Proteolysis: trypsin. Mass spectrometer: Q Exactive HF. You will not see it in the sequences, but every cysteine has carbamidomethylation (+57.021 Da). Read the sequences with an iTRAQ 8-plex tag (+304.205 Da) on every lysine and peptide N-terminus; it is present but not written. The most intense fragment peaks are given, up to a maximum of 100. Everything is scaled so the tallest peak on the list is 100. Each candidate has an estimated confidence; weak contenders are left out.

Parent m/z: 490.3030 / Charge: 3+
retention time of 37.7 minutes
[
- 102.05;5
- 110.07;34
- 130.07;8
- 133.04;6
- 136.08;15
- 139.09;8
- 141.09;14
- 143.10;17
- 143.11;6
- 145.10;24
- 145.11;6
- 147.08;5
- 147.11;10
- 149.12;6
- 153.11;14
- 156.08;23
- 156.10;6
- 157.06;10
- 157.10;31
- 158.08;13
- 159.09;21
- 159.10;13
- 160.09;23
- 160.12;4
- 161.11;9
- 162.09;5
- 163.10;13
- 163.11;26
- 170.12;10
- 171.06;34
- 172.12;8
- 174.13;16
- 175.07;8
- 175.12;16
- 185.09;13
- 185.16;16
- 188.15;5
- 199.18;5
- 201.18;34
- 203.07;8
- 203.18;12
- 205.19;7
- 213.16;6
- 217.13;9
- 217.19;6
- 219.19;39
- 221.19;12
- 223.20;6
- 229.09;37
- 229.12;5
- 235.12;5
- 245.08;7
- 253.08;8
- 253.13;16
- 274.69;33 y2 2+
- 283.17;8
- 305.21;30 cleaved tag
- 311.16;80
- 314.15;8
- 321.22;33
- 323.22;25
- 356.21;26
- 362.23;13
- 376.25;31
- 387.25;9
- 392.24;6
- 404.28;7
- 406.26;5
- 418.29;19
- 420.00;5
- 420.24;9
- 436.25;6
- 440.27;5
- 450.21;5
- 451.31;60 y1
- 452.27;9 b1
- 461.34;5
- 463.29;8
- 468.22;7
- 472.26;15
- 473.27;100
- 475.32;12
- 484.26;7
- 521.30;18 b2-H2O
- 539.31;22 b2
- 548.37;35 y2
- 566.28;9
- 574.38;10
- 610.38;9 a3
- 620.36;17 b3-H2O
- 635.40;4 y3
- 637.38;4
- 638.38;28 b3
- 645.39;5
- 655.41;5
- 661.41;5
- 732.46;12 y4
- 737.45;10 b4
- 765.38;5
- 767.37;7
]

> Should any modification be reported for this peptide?
No, nothing to report.

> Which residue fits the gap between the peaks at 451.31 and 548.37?
Taking the difference yields 97.06, in agreement with proline (P), residue mass 97.05.

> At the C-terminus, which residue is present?
Lysine, K.

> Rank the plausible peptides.
FSVVPSPK
Match confidence: 0.99
Next best: n/a

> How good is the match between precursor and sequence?
Against the calculated m/z of 490.3043, the error is -2.7 ppm.

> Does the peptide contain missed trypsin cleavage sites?
Missed cleavages: none.

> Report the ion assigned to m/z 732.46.
The ion y4 accounts for m/z 732.46: the last 4 residues (PSPK), charge 1+.

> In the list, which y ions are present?
y1, y2, y3 and y4.